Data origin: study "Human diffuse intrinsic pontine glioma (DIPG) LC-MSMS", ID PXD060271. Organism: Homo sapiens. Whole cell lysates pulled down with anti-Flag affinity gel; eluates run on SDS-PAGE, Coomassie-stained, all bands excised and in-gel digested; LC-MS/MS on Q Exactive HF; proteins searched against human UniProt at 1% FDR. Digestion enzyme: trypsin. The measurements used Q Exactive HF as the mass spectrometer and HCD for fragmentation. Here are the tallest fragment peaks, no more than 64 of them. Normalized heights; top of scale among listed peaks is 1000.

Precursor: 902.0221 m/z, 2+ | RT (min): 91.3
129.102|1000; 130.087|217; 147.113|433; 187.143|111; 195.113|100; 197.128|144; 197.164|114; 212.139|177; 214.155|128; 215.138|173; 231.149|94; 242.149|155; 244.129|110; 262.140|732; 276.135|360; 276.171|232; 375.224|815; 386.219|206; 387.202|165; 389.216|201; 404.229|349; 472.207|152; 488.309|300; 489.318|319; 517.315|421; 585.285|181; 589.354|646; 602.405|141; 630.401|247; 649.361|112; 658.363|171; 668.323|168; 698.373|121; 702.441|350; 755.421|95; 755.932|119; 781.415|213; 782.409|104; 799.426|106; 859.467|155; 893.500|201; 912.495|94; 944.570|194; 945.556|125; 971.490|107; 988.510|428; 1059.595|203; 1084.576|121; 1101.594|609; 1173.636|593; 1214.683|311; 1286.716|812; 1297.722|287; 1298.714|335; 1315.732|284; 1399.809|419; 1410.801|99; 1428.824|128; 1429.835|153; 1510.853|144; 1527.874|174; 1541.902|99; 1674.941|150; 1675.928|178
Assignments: 129.102 y1-H2O; 130.087 y1-NH3; 147.113 y1; 187.143 internal IT-CO; 197.128 internal IT-H2O; 214.155 internal QI-CO; 215.138 internal IT; 242.149 internal QI; 244.129 y2-H2O; 262.140 y2; 276.135 internal FQ; 276.171 b2; 375.224 y3; 386.219 b3-H2O; 387.202 b3-NH3; 389.216 internal FQI; 404.229 b3; 472.207 internal LNDE; 488.309 y4; 489.318 a4; 517.315 b4; 589.354 y5; 602.405 a5; 630.401 b5; 649.361 b11-H2O++; 658.363 b11++; 702.441 y6; 755.421 y13-H2O++; 755.932 y13-NH3++; 859.467 b7; 893.500 precursor-NH3++; 944.570 y8; 971.490 b8-NH3; 988.510 b8; 1059.595 y9; 1084.576 b9-NH3; 1101.594 b9; 1173.636 y10; 1214.683 b10; 1286.716 y11; 1297.722 b11-H2O; 1298.714 b11-NH3; 1315.732 b11; 1399.809 y12; 1410.801 b12-H2O; 1428.824 b12; 1429.835 b12 isotope; 1510.853 y13-NH3; 1527.874 y13; 1541.902 b13; 1674.941 y14
Peptide call: KFQILNDEIITILDK
Match probability: 99%
Other candidates: -
Elemental formula: C83H139N19O25; Cleavages seen: 14 of 14; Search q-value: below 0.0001; Species: Homo sapiens; Order not fixed by the main ion series: none